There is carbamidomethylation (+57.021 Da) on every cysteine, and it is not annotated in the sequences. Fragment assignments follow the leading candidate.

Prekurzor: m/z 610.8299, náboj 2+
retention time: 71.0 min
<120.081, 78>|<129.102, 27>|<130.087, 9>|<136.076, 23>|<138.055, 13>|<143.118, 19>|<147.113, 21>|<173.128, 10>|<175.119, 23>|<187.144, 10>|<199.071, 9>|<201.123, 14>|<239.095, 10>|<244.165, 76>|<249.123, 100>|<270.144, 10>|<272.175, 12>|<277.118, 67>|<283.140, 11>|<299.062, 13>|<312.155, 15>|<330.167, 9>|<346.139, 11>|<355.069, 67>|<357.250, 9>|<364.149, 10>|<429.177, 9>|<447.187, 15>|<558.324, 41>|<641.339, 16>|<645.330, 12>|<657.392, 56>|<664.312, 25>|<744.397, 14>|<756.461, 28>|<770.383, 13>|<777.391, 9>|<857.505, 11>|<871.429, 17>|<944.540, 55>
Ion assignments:
120.081 F immonium
129.102 y1-H2O
130.087 y1-NH3
147.113 y1
173.128 internal TV-CO
201.123 internal TV
244.165 y2
249.123 a2
277.118 b2
346.139 b3-H2O
357.250 y3
364.149 b3
447.187 b4-H2O
558.324 y6
645.330 b6-H2O
657.392 y7
756.461 y8
857.505 y9
944.540 y10
Best hit: FESTVVGGSIPK
Posterior probability: 99%
Matched intensity: 65%
Cleavages seen: 8 of 11
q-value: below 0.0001
Residues the ladder does not order: F1-E2, G7-S9

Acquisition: Sample details: organism: human gut microbiota; material: fecal microbes (stool). Proteolysis: trypsin. For these measurements the instrument was Orbitrap Fusion and fragmentation was done by HCD.